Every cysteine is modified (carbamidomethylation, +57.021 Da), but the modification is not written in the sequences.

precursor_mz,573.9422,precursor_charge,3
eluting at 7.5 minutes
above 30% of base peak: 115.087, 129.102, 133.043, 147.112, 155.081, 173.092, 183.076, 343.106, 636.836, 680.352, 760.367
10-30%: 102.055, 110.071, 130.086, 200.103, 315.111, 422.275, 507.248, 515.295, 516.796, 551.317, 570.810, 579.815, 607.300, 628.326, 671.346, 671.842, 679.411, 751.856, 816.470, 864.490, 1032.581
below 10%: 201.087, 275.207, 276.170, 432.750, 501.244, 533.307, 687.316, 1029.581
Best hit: EACSNENVHKEFKK (secure, 99%)
Monoisotopic mass: 1718.8046 Da
Intensity explained: 79%
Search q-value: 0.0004
Protein's organism: Homo sapiens
Neutral mass: 1718.805 Da
Peak labels: 102.055 [a1], 110.071 [immonium H], 129.102 [y1-H2O], 130.086 [y1-NH3], 133.043 [immonium C(cam)], 147.112 [y1], 173.092 [a2], 183.076 [b2-H2O], 201.087 [b2], 275.207 [y2], 276.170 [FK internal], 343.106 [b3-H2O], 422.275 [y3], 507.248 [y12^3], 515.295 [y8^2], 533.307 [y4-H2O], 551.317 [y4], 570.810 [y9-H2O^2], 579.815 [y9^2], 628.326 [y10-NH3^2], 636.836 [y10^2], 671.346 [y11-H2O^2], 671.842 [y11-NH3^2], 679.411 [y5], 680.352 [y11^2], 751.856 [y12-NH3^2], 760.367 [y12^2], 816.470 [y6], 1029.581 [y8]

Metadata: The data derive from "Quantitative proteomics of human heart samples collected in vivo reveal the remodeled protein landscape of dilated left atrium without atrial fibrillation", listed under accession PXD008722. Taxon: Homo sapiens. The sample: material: right atrium biopsy; clinical group: mitral valve regurgitation; fraction: 11. Peptides were generated by digestion with trypsin. The peptide ions were fragmented by HCD; the mass spectrometer was Q Exactive.